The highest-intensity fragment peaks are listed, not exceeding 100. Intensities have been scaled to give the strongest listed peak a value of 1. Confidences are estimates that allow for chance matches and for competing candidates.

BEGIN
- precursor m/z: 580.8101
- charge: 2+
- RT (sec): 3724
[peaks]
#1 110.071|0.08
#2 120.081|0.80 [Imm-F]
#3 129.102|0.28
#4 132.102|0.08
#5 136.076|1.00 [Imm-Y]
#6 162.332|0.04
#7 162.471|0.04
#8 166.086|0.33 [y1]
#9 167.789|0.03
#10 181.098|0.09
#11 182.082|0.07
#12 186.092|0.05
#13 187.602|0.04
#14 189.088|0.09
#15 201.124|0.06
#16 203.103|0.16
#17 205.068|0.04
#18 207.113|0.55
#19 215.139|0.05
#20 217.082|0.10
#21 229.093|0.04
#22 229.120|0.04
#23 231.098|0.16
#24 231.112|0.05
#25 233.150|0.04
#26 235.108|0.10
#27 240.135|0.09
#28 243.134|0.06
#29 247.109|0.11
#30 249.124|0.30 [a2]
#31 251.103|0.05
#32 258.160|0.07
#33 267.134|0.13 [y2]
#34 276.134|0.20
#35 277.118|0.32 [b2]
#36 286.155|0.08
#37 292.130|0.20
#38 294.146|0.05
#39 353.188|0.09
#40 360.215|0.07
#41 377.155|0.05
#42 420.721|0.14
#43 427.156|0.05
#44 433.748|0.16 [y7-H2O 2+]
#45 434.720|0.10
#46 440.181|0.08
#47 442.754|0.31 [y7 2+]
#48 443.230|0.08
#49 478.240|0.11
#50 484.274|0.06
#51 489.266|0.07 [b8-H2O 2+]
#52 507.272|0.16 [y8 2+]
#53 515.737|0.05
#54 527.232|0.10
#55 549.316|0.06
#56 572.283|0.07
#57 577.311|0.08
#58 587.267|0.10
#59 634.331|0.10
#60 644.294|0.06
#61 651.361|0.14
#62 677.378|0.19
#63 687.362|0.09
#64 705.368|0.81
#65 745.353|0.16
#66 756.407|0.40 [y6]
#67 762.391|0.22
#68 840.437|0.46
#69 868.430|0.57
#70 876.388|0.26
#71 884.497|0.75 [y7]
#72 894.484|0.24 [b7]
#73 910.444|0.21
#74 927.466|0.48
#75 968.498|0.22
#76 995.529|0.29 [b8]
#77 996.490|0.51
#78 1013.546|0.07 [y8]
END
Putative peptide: FEKGRIYTF (prob. 0.98)
Precursor error: +2.6 ppm
Explained intensity: 37%
Backbone bonds with an ion: 5 of 8
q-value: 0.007
Source protein: Unconventional myosin-Id (MYO1D, O94832)
Location: 33-41
Residues the ladder does not order: G4-Y7
Probably co-isolated: AYSRVQYQF (2+, m/z 581.29): 235.108 [b2]; 294.146 [y2]; 478.240 [b4]; 577.311 [b5]; 705.368 [b6]; 840.437 [y6]; 868.430 [b7]; 927.466 [y7]; 996.490 [b8]

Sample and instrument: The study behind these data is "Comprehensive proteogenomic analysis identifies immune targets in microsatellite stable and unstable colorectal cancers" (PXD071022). The sample is from Homo sapiens. The sample: material: primary tumor tissue (large intestine); clinical group: colorectal adenocarcinoma; extract: HLA class I peptides (W6/32 immunoprecipitation). No protease was added before measurement. Which instrument? Orbitrap Ascend.